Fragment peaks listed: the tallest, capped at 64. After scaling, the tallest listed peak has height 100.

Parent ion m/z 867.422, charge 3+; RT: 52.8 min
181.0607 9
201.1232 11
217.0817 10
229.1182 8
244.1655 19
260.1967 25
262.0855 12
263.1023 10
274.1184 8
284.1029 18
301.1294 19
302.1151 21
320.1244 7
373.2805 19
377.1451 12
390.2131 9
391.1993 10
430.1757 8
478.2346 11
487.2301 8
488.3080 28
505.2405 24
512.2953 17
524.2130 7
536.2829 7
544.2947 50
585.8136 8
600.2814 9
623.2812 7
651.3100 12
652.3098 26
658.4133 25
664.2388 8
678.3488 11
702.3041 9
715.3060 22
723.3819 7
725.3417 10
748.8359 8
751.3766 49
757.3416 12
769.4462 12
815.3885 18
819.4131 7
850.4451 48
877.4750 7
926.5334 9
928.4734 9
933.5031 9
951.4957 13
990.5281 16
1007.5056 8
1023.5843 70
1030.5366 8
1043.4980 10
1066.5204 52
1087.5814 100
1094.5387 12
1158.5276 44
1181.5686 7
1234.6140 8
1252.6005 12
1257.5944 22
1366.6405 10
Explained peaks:
201.12,int. VT
229.12,int. ID
260.20,y2+
262.09,int. NM(ox)
263.10,int. FD
274.12,int. DW-CO
301.13,int. WN
302.12,int. DW
320.12,int. GFD
373.28,y3+
377.15,int. GGFD
390.21,b4+
430.18,int. PGM(ox)Q
487.23,b5-H2O+
488.31,y4+
505.24,b5+
512.30,y10-CH4SO++
544.29,y10++
600.28,int. PGM(ox)QGI
652.31,b6+
658.41,y6+
723.38,a7+
748.84,b13-NH3++
751.38,b7+
757.34,b13++
769.45,y7-NH3+
850.45,b8+
926.53,y9-CH4SO+
933.50,y8+
951.50,b9+
990.53,y9+
1023.58,y10-CH4SO+
1066.52,b10+
1087.58,y10+
1234.61,y11+
1252.60,b11+
1366.64,b12+
Best candidate: KGGFDFVVTDWNM(ox)PGM(ox)QGIDLLK, 0.99
PTMs: oxidation on M13 and oxidation on M16 | Intensity explained: 70% | From protein: Chemotaxis protein CheY-3 (cheY, B6EJB9) | Species: Aliivibrio salmonicida | Neutral mass: 2599.244 Da | Residues whose order the peaks leave open: K1-F4, M16-Q17, G18-I19, L22-K23
Another precursor seems to contribute: DTVRDDLLDDVYSSTDLSLSM(ox)PK, charge 3, m/z 867.75; its peaks: b2+ 217.08, y2+ 244.17, y3+ 391.20, y4+ 478.23, y6+ 678.35, b6+ 702.30, b7+ 815.39, b8+ 928.47, y9+ 1007.51, b9+ 1043.50, y10+ 1094.54, b10+ 1158.53, y11+ 1181.57, b11+ 1257.59

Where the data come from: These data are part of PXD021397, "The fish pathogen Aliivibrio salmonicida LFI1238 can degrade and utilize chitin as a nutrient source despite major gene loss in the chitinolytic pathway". The origin of the sample is Aliivibrio salmonicida LFI1238. The study tests whether the fish pathogen Aliivibrio salmonicida LFI1238 can degrade and use chitin despite gene decay in its chitinolytic pathway. Proteomics was done on cultures grown on beta-chitin as the sole carbon source, split into supernatant, cell pellet and substrate-bound fractions, to detect the chitinase and lytic polysaccharide monooxygenases. The sample: strain: LFI1238; medium: minimal medium with 1% beta-chitin as sole carbon source; time: mid-exponential phase. The proteins were cleaved with trypsin. Setup: Q Exactive, HCD.